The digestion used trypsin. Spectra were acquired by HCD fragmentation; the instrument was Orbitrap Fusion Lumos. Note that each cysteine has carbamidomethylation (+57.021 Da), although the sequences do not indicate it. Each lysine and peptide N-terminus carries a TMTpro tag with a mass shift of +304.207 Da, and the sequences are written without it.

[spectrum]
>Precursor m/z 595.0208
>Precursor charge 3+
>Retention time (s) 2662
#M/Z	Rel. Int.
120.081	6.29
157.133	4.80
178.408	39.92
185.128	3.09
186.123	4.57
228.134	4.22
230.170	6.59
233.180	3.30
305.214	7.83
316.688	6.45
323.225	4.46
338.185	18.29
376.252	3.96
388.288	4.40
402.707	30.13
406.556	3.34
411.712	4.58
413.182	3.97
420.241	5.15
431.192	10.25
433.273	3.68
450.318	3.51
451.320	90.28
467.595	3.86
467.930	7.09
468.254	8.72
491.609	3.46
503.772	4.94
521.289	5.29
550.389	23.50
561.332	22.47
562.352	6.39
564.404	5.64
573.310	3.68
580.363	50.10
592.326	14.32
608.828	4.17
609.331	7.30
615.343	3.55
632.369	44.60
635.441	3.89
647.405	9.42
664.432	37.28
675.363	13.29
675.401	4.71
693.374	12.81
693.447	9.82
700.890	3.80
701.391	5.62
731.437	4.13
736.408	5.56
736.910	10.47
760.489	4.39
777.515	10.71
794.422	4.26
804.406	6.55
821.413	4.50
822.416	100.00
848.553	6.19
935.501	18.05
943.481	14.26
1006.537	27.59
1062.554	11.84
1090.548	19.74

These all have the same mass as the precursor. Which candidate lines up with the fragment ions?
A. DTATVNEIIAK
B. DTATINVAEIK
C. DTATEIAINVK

Option C. Counting the matched b and y ions gives 6 for A, 7 for B and 12 for C.

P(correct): 99%
Fragment annotation: 451.320 y(1); 550.389 y(2); 664.432 y(3); 777.515 y(4); 848.553 y(5); 420.241 b(1); 521.289 b(2); 592.326 b(3); 693.374 b(4); 822.416 b(5); 935.501 b(6); 1006.537 b(7); 647.405 y(3)-17; 760.489 y(4)-17; 675.363 b(4)-18; 804.406 b(5)-18; 794.422 a(5); 157.133 internal IA-28; 185.128 internal IA; 228.134 internal IN; 305.214 cleaved tag